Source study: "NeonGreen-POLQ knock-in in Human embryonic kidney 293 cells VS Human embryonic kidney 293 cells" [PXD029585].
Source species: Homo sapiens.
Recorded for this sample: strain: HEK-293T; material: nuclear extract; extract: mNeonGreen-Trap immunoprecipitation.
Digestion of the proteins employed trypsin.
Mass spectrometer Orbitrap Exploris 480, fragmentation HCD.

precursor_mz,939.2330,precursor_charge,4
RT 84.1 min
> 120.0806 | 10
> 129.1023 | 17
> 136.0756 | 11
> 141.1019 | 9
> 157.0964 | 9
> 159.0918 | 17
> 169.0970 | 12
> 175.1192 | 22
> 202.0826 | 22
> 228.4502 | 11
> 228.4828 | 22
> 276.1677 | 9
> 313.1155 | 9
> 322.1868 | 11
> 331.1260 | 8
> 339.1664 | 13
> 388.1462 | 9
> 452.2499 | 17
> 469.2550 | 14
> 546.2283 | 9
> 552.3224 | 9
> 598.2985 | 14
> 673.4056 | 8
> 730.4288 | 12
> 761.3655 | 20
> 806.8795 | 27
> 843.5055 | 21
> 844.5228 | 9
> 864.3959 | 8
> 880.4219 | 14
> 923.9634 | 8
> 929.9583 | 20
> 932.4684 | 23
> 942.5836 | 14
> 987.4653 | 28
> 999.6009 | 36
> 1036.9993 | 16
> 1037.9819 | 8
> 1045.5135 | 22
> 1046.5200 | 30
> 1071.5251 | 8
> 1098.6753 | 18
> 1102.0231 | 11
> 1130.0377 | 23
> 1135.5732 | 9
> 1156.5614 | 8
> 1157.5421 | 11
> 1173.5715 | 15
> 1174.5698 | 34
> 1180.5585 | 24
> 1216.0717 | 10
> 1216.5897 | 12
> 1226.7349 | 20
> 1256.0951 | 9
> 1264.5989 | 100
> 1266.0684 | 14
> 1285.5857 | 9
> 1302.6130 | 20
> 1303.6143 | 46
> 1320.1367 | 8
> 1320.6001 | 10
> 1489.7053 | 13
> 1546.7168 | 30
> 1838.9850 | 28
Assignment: KGNIFIGIVGVQPATGEVVFDSFQDSASRSELETR
How sure: 0.99
Lower-ranked matches: -
Modified residues: none
Elemental formula: C165H261N45O55
Mass error: +0.5 ppm
Explained intensity: 42%
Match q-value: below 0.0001
Source protein: DNA mismatch repair protein Msh3 (MSH3, P20585)
Organism: Homo sapiens
Observed mass: 3752.903 Da
Marked peaks:
175.1192,y1 +R
276.1677,y2 +T
1135.5732,y10
806.8795,y14²⁺
864.3959,y15²⁺ +D
987.4653,y17²⁺ +VF
1036.9993,y18²⁺ +V
1130.0377,y20²⁺ +GE
1180.5585,y21²⁺ +T
1216.0717,y22²⁺ +A
1264.5989,y23²⁺ +P
673.4056,b6
730.4288,b7 +G
843.5055,b8 +I
942.5836,b9 +V
999.6009,b10 +G
1098.6753,b11 +V
1226.7349,b12 +Q
1256.0951,y23-NH3²⁺
169.0970,b2-NH3
129.1023,internal-VG-CO
157.0964,internal-VG
120.0806,imm F
Probable second peptide in the scan: NSEGWEQNGLYEFFR [z=2] - b2 202.0826, y2 322.1868, b3 331.1260, b4 388.1462, y3 469.2550, y4 598.2985, y5 761.3655, y8 1045.5135, y9 1173.5715, y10 1302.6130